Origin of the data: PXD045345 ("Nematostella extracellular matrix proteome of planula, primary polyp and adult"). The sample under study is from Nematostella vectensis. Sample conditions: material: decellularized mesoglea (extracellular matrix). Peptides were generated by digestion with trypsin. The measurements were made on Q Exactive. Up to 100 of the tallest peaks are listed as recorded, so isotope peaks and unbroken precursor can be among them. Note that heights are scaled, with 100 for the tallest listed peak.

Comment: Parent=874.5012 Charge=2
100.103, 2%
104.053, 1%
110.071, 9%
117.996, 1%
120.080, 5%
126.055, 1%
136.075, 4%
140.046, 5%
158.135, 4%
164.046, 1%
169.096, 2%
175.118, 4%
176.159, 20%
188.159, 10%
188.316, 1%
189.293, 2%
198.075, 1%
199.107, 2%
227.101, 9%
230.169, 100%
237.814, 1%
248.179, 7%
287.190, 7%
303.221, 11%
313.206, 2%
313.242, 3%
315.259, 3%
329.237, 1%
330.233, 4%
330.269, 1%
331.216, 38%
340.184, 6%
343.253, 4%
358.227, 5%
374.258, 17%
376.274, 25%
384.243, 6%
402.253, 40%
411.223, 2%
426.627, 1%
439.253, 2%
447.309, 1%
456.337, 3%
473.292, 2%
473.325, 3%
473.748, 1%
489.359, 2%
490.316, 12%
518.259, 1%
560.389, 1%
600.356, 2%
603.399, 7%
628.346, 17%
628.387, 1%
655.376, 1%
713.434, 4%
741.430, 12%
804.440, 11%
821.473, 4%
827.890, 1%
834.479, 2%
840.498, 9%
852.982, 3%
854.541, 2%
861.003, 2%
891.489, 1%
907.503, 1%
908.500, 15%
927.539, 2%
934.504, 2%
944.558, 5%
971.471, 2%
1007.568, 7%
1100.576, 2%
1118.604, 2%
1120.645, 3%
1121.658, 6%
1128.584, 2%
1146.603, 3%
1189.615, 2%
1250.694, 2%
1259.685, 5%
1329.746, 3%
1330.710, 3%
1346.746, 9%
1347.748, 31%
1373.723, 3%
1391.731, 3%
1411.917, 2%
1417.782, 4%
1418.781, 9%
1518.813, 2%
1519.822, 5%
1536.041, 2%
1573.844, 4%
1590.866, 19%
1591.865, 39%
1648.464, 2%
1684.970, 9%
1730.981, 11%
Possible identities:
  (tmt)-TAPEIVSW(diox)LNK(tmt) 0.90
PTMs: a TMT 6/10/11-plex tag on the N-terminus, dioxidation on W8 and a TMT 6/10/11-plex tag on K11
Mass error: -2.5 ppm
Explained intensity: 53%
Backbone bonds with an ion: 9 of 10
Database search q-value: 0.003
Protein: Protein disulfide-isomerase (NEMVEDRAFT_v1g118540, A7SHH5)
Protein positions: 118-128
Peaks accounted for: 230.169 [intact tag]; 402.253 [b2+]; 331.216 [b1+]; 376.274 [y1+]; 628.346 [b4+]; 374.258 [a2+]; 908.500 [y5+]; 490.316 [y2+]; 741.430 [b5+]; 303.221 [a1+]; 804.440 [y4-NH3+]; 1346.746 [y9+]; 840.498 [b6+]; 603.399 [y3+]; 1007.568 [y6+]; 384.243 [b2-H2O+]; 340.184 [internal PEI]; 713.434 [a5+]; 1417.782 [y10+]; 821.473 [y4+]; 1120.645 [y7+]; 411.223 [internal APEI]; 600.356 [a4+]; 473.292 [y2-NH3+]; 927.539 [b7+]; 439.253 [internal PEIV]; 518.259 [internal IVSW(diox)]